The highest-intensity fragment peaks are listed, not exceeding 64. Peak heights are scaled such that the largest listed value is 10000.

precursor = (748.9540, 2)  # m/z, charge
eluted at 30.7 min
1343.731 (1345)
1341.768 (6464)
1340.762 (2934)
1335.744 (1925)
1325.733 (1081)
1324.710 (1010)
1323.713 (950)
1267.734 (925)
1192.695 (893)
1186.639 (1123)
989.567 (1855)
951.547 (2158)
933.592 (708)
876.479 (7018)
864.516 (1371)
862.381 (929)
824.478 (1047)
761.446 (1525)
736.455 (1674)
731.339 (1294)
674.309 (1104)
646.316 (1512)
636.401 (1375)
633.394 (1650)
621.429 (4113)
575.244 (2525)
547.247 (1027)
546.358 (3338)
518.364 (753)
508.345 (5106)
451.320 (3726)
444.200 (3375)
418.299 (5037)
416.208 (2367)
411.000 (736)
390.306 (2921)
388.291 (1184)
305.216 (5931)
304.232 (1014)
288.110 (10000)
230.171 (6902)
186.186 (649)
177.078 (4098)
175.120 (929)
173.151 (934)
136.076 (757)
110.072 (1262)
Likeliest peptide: [TMTpro]-LQSQDLGK[TMTpro]
Match probability: 0.99
Modifications: a TMTpro tag on the N-terminus and a TMTpro tag on K8 | Intensity explained: 43% | From protein: Spectrin beta chain (Sptbn2, Q68FG2) | Protein positions: 554-561 | Organism: Mus musculus | Observed mass: 1495.893 Da
Explained peaks: b5 (876.48) | cleaved tag (305.22) | y2 (508.35) | b1 (418.30) | y3 (621.43) | y1 (451.32) | b2 (546.36) | a1 (390.31) | y6 (951.55) | b6 (989.57) | y4 (736.46) | b3 (633.39) | b4 (761.45) | y5 (864.52) | a2 (518.36)

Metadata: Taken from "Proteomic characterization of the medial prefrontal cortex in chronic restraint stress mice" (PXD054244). The sample analysed here came from Mus musculus. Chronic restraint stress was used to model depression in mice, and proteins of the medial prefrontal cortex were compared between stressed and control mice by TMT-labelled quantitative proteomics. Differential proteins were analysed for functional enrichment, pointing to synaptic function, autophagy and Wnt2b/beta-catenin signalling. Experimental condition: material: medial prefrontal cortex. Enzymatic digestion was performed using trypsin. Spectrometer: Orbitrap Fusion Lumos.